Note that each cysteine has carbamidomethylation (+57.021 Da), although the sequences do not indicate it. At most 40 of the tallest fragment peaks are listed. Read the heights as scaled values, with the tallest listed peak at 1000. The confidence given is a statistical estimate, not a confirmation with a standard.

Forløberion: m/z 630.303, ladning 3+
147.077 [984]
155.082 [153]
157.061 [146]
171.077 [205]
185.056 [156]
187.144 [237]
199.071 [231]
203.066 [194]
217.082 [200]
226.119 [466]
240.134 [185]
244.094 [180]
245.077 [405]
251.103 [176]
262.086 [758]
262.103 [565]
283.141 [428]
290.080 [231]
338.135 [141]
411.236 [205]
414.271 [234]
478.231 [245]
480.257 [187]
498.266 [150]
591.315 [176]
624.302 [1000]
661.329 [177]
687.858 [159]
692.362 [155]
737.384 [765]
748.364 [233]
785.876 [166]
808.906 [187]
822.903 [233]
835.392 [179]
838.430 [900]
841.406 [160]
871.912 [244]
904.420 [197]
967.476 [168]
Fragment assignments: y(1) 147.08 | b(2) 155.08 | int SE-H2O 199.07 | int SE 217.08 | int PQ 226.12 | y(2)-H2O 244.09 | y(2)-NH3 245.08 | int SY 251.10 | y(2) 262.10 | b(3) 283.14 | int SYS 338.14 | b(4) 411.24 | int TLKA 414.27 | int KAYD 478.23 | b(5)-H2O 480.26 | b(5) 498.27 | y(5) 624.30 | b(6) 661.33 | y(6) 737.38 | b(7) 748.36 | b(8) 835.39 | y(7) 838.43 | b(16)^2 871.91 | b(9)-H2O 904.42 | y(8) 967.48
Peptide candidates: {"GPQKSYSSSETLKAYDQ": 0.99}
Bond coverage: 13 of 16
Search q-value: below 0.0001
Species: Mus musculus
Observed mass: 1887.887 Da
Order not fixed by the main ion series: G1-P2, K13-Y15

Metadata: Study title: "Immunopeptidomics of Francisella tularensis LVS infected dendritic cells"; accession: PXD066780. Data were acquired on peptides that had not been treated with a protease. Measurements were performed with Q Exactive as the instrument.